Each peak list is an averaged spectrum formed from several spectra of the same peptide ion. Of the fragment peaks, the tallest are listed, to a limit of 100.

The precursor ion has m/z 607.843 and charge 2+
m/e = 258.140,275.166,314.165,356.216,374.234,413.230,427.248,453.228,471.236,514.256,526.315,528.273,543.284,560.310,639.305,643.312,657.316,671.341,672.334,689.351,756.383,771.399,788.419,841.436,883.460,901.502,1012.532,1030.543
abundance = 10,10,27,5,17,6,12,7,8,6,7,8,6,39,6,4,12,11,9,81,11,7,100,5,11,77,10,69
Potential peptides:
1. ALELVEWVQK [secure]
Monoisotopic mass: 1213.6707 Da; Share of listed intensity explained: 90%; Bond coverage: 7 of 9; Residues whose order the peaks leave open: A1-L2, Q9-K10
Annotated peaks: [(258.140, "y2-NH3"), (275.166, "y2"), (314.165, "b3"), (356.216, "int. LEL"), (374.234, "y3"), (427.248, "b4"), (471.236, "int. ELVE"), (514.256, "int. VEWV"), (526.315, "b5"), (528.273, "int. LVEW"), (543.284, "y4-NH3"), (560.310, "y4"), (671.341, "y5-H2O"), (672.334, "y5-H2O M+1"), (689.351, "y5"), (771.399, "y6-NH3"), (788.419, "y6"), (841.436, "b7"), (901.502, "y7"), (1012.532, "y8-H2O"), (1030.543, "y8")]

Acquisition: Material from Zea mays was analysed. The method of fragmentation was CID.